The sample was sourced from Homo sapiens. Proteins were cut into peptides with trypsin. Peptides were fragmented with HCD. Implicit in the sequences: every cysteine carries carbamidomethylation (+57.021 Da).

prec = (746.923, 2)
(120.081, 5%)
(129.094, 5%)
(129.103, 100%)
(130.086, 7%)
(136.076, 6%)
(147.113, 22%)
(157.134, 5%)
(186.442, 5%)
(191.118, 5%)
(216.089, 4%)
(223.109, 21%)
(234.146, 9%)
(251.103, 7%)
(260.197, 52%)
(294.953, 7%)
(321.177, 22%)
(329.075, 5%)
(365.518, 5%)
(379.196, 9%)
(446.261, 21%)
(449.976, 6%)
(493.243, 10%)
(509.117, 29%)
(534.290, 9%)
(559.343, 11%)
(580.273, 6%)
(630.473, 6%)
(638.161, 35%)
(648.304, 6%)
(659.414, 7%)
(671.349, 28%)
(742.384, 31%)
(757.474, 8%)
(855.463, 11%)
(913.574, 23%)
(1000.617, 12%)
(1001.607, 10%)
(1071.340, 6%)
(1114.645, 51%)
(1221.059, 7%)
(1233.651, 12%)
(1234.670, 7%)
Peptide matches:
1. SYKNSGVVVLADLK	very high, 99%
Modifications: none | Molecular formula: C67H113N17O21 | Monoisotopic mass: 1491.8297 Da | From protein: Copine-7 (CPNE7, Q9UBL6) | Position in protein: 351-364 | Observed mass: 1491.831 Da | Stretches of unproven order: S1-Y2, G6-V7, A11-D12
Labelled peaks: {"129.103": "y1-H2O+", "130.086": "y1-NH3+", "136.076": "immonium Y", "147.113": "y1+", "223.109": "a2+", "251.103": "b2+", "260.197": "y2+", "379.196": "b3+", "446.261": "y4+", "493.243": "b4+", "559.343": "y5+", "580.273": "b5+", "757.474": "y7+", "913.574": "y9+", "1000.617": "y10+", "1114.645": "y11+", "1233.651": "b12+"}